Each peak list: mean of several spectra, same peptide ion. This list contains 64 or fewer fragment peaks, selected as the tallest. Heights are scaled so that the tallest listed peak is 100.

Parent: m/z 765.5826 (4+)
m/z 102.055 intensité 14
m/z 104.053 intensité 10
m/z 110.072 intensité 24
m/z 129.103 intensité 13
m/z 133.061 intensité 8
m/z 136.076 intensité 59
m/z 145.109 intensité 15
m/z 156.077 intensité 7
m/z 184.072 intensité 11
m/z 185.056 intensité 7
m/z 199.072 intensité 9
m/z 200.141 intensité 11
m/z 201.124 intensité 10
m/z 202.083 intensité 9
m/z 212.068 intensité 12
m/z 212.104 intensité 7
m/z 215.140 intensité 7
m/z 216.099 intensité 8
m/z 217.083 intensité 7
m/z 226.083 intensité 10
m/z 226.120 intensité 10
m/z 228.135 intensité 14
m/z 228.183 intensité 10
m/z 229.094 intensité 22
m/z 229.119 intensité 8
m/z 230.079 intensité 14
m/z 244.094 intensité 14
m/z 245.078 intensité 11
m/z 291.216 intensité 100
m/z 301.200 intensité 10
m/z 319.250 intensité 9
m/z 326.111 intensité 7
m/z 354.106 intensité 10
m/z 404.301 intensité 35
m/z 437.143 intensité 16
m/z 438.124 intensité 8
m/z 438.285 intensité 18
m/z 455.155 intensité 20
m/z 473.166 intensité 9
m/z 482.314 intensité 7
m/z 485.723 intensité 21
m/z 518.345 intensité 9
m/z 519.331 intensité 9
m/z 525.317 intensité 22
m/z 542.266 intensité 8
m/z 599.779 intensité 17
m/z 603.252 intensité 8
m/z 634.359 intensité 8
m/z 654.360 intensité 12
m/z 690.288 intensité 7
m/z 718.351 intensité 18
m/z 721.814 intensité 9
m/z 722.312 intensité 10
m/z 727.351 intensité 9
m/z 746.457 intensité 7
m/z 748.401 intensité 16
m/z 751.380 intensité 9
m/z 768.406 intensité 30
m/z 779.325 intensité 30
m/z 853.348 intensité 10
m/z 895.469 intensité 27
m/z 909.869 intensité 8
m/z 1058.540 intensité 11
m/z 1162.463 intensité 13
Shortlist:
* (+144.10)-GVSTNDHDLDEDDM(+15.99)NMDNINESFK(+144.10) - likely
* (+144.10)-GVSTNDHDLDEDDMNM(+15.99)DNINESFK(+144.10) - unlikely
Localization is not certain.
Peak assignments for the leading candidate: imm(E) at 102.055; imm(M) at 104.053; imm(H) at 110.072; intact tag at 145.109; y1+ at 291.216; b2+ at 301.200; y2+ at 438.285; b8++ at 485.723; y3+ at 525.317; b9++ at 542.266; b10++ at 599.779; y4+ at 654.360; b6+ at 718.351; b12++ at 721.814; b12++ iso1 at 722.312; y5-NH3+ at 751.380; y5+ at 768.406; b13++ at 779.325; b15++ at 909.869

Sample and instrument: Taxonomy: Plasmodium falciparum. Fragmentation type: HCD.